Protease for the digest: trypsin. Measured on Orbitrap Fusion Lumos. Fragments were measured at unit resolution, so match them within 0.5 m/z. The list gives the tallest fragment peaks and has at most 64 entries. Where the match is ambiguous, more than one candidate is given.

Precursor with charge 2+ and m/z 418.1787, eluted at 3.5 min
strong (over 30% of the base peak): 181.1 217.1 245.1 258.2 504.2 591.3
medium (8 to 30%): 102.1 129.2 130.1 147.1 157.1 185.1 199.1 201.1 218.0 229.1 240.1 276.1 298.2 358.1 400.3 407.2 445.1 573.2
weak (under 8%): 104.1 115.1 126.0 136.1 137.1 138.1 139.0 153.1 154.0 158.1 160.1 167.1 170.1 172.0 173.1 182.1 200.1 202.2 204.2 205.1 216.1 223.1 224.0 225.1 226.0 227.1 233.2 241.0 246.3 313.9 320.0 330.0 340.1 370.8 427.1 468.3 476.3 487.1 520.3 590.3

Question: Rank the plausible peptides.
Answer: DESPMEK
Certainty: 98%
Not ruled out: none close

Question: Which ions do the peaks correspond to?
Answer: y1-H2O = 129.2, y1 = 147.1, a2 = 217.1, b2-H2O = 227.1, b2 = 245.1, y2-H2O = 258.2, y2 = 276.1, y3 = 407.2, y4 = 504.2, y5-H2O = 573.2, y5 = 591.3

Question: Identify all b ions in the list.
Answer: b2.

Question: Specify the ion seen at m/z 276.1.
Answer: Assignment for m/z 276.1: y2, i.e. the last 2 residues (EK), charge 1+.

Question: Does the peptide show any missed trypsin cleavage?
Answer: No site was missed.

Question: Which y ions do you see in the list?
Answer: y1, y2, y3, y4 and y5.